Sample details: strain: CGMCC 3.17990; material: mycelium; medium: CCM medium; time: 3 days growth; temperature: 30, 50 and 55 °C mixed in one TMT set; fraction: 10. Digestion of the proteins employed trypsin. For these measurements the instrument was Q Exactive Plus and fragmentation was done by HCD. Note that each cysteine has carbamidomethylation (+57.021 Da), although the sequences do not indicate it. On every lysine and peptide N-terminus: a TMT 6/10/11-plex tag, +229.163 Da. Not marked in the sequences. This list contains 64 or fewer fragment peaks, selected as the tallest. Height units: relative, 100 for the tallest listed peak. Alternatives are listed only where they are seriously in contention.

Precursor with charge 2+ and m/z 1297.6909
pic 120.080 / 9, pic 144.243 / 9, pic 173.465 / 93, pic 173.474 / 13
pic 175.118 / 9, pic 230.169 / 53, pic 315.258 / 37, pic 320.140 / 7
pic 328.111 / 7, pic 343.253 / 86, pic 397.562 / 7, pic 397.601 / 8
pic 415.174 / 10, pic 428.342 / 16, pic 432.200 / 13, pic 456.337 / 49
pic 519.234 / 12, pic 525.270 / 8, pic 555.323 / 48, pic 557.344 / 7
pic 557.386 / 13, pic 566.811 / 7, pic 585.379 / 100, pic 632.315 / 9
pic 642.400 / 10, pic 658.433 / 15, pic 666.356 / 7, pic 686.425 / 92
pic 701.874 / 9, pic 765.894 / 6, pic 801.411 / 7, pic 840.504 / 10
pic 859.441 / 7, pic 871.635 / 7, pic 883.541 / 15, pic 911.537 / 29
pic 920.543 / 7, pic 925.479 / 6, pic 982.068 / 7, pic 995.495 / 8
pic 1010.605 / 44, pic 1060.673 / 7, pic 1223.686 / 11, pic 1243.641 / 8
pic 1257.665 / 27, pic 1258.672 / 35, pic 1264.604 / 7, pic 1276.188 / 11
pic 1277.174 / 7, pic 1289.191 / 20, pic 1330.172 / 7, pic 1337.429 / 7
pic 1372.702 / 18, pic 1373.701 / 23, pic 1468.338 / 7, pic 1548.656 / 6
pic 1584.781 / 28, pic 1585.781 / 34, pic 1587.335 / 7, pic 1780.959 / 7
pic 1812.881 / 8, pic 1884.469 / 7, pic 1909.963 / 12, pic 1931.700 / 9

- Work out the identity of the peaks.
  m/z 175.118: y1 +R
m/z 432.200: y3 +PC
m/z 519.234: y4 +S
m/z 632.315: y5 +L
m/z 859.441: y7 +QV
m/z 1257.665: y10 +VWL
m/z 1372.702: y11 +D
m/z 1584.781: y13 +PD
m/z 343.253: b1 +L
m/z 456.337: b2 +I
m/z 585.379: b3 +E
m/z 686.425: b4 +T
m/z 840.504: b6 +PG
m/z 911.537: b7 +A
m/z 1010.605: b8 +V
m/z 415.174: y3-NH3
m/z 315.258: a1
m/z 428.342: a2
m/z 557.386: a3
m/z 658.433: a4
m/z 883.541: a7
m/z 328.111: internal PDD
m/z 230.169: cleaved tag
m/z 1258.672: y10 M+1
m/z 1373.701: y11 M+1
m/z 1585.781: y13 M+1

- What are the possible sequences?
  LIETPGAVPDDVWLQVLSPCR
Probability: 0.99
Alternative assignments: n/a

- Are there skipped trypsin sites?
  Missed sites: 0.

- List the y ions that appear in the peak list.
  y1, y3, y4, y5, y7, y10, y11 and y13.

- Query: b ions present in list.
  b1, b2, b3, b4, b6, b7 and b8.